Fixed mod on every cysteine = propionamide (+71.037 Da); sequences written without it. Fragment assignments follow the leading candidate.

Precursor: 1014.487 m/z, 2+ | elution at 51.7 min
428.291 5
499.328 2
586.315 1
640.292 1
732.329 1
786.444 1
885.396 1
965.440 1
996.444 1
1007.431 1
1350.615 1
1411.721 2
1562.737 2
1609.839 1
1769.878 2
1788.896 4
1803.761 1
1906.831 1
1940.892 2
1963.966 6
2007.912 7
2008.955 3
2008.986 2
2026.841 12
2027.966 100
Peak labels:
732.33: b13-NH3 2+
2027.97: parent
Ranked matches:
- HM(+15.99)QAVAEAWAQLQGSSAAR, tentative

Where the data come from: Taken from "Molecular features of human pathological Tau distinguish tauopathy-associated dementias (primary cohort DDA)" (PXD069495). Derived from Homo sapiens. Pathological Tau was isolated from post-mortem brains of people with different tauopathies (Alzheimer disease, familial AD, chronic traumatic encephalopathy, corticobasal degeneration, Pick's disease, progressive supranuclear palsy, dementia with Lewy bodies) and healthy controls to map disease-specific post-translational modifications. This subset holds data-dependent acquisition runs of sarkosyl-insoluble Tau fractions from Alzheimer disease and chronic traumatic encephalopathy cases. Cleaved with trypsin. Which instrument? timsTOF Pro.